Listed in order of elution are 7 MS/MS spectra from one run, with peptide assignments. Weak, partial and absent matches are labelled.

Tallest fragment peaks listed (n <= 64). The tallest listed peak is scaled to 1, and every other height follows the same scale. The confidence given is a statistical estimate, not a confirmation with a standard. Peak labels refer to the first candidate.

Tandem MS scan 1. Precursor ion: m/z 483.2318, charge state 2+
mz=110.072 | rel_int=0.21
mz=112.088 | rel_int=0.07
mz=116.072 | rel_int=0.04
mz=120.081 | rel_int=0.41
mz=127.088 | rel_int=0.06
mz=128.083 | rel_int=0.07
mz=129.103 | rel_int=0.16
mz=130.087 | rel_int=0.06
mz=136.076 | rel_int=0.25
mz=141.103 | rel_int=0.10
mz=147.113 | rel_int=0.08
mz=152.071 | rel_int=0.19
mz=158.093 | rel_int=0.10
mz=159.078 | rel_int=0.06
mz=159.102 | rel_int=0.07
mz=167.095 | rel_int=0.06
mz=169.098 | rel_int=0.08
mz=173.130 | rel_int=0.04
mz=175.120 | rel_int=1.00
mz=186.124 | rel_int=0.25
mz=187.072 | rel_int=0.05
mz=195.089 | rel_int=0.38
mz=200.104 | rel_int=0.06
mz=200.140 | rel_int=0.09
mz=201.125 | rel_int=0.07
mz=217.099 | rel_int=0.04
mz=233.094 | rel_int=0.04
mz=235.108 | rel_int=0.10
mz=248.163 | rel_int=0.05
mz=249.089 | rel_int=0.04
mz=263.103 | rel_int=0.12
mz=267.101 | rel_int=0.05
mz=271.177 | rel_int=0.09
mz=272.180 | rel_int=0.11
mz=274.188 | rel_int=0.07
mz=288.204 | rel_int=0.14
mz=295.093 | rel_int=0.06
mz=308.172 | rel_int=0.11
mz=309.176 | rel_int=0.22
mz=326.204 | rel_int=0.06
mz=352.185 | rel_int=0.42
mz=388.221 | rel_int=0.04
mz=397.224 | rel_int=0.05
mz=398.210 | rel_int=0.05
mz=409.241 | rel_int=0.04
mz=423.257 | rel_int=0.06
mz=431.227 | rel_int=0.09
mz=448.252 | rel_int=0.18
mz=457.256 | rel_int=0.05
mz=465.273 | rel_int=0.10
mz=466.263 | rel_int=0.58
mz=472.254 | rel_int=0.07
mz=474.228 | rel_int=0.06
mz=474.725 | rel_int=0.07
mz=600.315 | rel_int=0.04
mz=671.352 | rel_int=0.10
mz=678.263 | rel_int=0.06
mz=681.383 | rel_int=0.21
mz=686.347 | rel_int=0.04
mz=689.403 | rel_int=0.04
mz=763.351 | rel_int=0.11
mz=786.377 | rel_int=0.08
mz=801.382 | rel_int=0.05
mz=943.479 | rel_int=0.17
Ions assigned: nothing assigned
Assignment: no peptide assigned

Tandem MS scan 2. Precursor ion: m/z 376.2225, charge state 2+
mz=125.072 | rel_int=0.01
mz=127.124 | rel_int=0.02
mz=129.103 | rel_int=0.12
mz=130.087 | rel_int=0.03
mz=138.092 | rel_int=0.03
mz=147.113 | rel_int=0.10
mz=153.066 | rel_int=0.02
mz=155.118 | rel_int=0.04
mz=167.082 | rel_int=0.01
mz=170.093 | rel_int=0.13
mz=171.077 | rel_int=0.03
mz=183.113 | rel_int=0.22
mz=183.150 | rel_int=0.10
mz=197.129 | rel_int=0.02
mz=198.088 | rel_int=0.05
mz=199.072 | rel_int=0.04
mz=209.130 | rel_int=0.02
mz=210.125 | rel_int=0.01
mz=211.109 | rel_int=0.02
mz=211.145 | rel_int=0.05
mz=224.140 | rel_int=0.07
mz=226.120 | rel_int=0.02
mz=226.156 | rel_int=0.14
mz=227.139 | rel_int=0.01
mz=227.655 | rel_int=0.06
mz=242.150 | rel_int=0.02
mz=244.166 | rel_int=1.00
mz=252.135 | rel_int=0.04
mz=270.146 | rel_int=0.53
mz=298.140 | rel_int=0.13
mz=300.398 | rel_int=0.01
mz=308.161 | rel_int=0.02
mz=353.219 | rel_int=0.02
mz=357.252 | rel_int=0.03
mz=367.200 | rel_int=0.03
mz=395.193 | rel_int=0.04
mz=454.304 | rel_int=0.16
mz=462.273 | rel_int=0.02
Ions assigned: y1 147.113 | y2 244.166 | y3 357.252 | y4 454.304 | y4²⁺ 227.655 | b2 199.072 | b3 298.140 | b4 395.193 | y1-H2O 129.103 | y1-NH3 130.087 | y2-H2O 226.156 | y2-NH3 227.139 | a2 171.077 | a3 270.146 | a4 367.200 | int(PI-CO) 183.150 | int(VP) 197.129 | int(PI) 211.145
Assignment: D[Dehydrated]TVPIPK
Match confidence: tentative
Next best: DT[Dehydrated]VPIPK (tentative)
These differ only in where the modification sits.

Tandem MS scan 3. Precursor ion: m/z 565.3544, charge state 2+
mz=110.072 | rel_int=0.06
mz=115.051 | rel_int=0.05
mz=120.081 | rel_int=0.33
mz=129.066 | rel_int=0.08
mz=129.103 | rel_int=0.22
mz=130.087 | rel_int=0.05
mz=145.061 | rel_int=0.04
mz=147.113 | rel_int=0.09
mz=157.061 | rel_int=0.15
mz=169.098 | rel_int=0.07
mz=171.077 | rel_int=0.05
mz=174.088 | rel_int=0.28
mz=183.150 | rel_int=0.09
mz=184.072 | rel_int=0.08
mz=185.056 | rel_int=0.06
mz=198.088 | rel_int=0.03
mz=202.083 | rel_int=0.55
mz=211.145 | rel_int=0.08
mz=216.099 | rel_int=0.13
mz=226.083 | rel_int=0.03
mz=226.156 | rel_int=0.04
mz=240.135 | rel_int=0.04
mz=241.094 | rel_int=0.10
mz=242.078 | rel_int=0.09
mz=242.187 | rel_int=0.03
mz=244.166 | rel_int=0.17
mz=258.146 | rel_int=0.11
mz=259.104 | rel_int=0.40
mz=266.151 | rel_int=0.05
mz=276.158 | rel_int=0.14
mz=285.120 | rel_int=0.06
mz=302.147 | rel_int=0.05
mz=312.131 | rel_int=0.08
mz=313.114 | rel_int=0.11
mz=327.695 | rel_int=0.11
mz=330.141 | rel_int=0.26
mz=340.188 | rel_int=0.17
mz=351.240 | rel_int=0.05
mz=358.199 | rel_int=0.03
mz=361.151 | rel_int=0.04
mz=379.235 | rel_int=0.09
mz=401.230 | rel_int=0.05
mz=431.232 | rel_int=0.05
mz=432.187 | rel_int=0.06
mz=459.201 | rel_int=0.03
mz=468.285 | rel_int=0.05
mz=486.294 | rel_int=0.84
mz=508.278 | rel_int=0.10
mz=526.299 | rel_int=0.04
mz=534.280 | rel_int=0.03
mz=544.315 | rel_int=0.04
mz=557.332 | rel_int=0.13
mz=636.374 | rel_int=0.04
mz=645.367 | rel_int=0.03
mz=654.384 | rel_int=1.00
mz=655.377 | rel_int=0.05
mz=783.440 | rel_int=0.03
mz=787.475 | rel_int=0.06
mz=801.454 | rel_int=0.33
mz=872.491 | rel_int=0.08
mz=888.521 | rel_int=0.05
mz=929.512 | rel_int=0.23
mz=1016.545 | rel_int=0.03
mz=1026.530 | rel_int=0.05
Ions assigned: y1 147.113 | y2 244.166 | y7 787.475 | y8 888.521 | b2 242.187 | y1-H2O 129.103 | y1-NH3 130.087 | y2-H2O 226.156
Assignment: KLTPIGYIPK
Match confidence: tentative

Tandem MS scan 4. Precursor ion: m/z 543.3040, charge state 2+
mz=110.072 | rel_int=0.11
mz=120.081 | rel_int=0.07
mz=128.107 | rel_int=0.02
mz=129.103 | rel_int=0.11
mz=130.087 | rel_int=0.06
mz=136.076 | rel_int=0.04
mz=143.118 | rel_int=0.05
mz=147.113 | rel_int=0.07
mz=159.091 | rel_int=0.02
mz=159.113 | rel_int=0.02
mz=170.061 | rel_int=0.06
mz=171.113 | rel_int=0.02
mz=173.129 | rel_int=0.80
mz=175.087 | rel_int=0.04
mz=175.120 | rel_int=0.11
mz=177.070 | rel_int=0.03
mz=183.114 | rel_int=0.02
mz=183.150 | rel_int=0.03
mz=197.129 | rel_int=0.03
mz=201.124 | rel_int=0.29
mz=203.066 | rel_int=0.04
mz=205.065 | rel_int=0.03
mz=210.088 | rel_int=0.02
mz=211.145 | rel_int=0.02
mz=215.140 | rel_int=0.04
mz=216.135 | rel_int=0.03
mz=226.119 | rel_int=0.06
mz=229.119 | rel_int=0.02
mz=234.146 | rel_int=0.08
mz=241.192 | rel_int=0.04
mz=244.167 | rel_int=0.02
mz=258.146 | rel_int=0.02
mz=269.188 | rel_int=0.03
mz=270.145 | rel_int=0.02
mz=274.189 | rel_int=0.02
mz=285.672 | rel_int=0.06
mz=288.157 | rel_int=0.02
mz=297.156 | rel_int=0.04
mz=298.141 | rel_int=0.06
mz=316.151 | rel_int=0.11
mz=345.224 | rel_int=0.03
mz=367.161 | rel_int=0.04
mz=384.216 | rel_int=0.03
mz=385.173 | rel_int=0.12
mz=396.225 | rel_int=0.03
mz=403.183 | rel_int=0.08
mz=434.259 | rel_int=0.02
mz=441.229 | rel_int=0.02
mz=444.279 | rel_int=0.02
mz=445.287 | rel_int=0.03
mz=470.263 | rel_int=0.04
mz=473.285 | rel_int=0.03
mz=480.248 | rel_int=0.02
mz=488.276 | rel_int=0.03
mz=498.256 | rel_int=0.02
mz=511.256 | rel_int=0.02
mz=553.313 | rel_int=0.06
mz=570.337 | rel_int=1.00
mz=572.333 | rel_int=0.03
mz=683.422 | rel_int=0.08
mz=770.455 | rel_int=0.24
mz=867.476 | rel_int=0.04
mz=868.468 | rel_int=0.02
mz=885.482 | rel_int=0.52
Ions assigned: y1 175.120 | y2 274.189 | y3 345.224 | y4 473.285 | y5 570.337 | y5²⁺ 285.672 | y6 683.422 | y7 770.455 | y8 885.482 | b2 201.124 | b3 316.151 | b4 403.183 | y5-NH3 553.313 | y8-H2O 867.476 | b2-H2O 183.114 | b3-H2O 298.141 | b4-H2O 385.173 | b5-H2O 498.256 | a2 173.129 | a3 288.157 | int(AV-CO) 143.118 | int(AV) 171.113 | int(LP-CO) 183.150 | int(DS) 203.066 | int(LP) 211.145 | int(PQ) 226.119 | int(LD) 229.119 | int(PQA) 297.156 | int(PQAV) 396.225
Assignment: SLDSLPQAVR
Match confidence: confident
Precursor mass error: +5.3 ppm

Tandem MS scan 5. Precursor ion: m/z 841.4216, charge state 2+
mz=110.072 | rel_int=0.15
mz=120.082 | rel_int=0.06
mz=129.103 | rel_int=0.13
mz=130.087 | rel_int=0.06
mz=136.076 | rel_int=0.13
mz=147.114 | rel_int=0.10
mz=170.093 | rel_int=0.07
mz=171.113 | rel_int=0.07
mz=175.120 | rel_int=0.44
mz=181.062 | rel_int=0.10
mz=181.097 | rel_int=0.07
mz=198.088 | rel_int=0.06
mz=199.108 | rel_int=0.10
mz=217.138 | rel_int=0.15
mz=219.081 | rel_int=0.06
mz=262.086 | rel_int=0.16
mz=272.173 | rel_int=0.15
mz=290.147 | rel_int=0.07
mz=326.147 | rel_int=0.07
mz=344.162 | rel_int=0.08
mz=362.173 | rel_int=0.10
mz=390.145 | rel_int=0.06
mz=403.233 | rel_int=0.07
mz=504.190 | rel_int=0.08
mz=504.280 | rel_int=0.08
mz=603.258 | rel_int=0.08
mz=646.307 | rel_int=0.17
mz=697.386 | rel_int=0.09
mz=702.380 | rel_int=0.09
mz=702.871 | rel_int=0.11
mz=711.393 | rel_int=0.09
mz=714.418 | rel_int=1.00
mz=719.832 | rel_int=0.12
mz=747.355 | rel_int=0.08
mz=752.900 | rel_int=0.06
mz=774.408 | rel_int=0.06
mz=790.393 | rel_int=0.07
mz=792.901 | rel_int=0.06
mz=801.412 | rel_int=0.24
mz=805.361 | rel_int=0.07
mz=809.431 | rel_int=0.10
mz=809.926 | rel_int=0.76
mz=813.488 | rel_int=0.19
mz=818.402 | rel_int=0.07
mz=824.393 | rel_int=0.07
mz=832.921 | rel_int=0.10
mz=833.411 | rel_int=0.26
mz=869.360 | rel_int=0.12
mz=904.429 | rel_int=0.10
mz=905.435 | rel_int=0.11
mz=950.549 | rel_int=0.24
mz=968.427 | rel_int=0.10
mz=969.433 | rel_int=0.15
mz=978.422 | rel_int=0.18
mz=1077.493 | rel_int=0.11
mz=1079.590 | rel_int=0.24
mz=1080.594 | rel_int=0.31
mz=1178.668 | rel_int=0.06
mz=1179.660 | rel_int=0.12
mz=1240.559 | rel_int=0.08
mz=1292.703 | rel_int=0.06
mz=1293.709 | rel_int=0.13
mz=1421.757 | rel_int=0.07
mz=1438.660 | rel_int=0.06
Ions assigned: nothing assigned
Assignment: unidentified

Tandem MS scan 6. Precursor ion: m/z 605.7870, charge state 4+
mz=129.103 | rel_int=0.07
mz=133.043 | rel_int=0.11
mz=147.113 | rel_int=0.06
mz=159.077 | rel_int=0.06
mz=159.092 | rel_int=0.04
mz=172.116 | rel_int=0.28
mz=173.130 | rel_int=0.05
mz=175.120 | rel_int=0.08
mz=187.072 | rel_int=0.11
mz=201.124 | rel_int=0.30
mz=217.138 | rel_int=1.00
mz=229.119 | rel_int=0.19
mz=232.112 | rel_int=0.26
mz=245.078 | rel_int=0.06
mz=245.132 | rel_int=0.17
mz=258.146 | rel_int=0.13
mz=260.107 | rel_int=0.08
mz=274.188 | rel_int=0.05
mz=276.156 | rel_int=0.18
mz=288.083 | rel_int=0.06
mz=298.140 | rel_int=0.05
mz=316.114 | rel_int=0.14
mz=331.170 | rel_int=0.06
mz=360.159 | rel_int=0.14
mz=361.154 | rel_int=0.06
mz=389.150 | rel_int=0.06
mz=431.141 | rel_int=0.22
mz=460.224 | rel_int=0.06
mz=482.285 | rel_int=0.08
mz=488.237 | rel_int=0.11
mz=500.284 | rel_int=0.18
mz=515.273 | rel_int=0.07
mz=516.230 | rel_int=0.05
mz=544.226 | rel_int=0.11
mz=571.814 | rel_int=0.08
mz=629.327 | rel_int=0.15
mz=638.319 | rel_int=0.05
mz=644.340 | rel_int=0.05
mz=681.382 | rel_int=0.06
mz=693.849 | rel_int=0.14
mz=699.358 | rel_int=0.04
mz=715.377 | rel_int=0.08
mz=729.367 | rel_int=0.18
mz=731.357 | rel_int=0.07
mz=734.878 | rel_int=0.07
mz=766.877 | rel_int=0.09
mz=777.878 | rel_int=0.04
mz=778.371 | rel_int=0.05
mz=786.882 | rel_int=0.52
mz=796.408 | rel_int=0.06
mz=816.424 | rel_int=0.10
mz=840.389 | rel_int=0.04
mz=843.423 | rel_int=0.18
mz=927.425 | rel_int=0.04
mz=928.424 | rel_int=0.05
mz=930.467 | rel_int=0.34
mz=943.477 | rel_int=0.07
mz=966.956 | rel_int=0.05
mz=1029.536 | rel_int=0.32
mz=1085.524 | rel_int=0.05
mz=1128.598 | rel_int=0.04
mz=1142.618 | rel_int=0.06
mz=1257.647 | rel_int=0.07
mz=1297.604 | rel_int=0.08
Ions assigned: y1 175.120 | y4 482.285 | y6 681.382 | y7 796.408 | y8 943.477 | y9 1128.598 | y10²⁺ 638.319 | y11²⁺ 731.357 | y12²⁺ 766.877 | y16²⁺ 966.956 | b2 229.119 | b3 389.150 | y11-CH4SO²⁺ 699.358 | y12-CH4SO²⁺ 734.878 | a2 201.124 | a3 361.154 | C(cam) immonium 133.043 | W immonium 159.092
Assignment: VEC[Carbamidomethyl]VGDDIAWM[Oxidation]K[Carbamidomethyl]FDAQGHLR
Match confidence: leaning

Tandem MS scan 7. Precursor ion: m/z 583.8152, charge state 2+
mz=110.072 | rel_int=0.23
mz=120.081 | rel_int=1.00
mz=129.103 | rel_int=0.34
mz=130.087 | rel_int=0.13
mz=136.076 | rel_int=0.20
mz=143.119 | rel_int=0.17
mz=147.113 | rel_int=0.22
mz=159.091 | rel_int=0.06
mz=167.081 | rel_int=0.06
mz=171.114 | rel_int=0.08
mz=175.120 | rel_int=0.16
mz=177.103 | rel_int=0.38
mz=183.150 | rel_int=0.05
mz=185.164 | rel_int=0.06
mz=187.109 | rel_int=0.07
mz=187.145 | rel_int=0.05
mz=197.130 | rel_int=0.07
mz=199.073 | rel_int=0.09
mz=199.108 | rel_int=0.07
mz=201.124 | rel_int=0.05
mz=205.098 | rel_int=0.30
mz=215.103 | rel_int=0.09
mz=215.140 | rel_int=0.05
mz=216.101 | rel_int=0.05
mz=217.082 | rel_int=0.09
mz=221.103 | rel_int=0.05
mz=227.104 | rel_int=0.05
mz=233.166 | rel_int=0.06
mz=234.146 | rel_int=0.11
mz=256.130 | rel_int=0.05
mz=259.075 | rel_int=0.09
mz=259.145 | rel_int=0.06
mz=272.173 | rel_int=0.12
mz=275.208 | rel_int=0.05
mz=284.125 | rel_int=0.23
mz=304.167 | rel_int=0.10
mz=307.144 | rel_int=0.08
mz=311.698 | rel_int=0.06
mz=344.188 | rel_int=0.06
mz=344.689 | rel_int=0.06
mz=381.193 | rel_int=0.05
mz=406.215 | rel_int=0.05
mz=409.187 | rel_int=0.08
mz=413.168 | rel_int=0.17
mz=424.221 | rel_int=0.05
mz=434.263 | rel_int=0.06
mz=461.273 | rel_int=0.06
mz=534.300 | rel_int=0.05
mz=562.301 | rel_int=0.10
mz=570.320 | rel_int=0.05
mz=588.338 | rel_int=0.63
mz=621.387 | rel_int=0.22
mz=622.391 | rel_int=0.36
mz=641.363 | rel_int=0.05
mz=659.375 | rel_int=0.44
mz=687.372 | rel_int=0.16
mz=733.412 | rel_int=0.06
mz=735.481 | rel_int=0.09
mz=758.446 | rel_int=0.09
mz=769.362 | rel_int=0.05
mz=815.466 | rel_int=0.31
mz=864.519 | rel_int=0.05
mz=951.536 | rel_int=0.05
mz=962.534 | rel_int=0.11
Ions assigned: y1 147.113 | y4 434.263 | y6 588.338 | y7 659.375 | y8 758.446 | y9 815.466 | y10 962.534 | b2 205.098 | b4 409.187 | y1-H2O 129.103 | y1-NH3 130.087 | y7-H2O 641.363 | a2 177.103 | a4 381.193 | int(VA-CO) 143.119 | int(VA) 171.114 | int(SV) 187.109 | int(PGT) 256.130 | int(FGV) 304.167 | F immonium 120.081
Assignment: GFFGVAPGTSVK
Match confidence: confident
Precursor mass error: +2.3 ppm

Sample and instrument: The biological material was derived from Homo sapiens. Peptides were produced with trypsin as the protease. MS instrument: Q Exactive | fragmentation: HCD.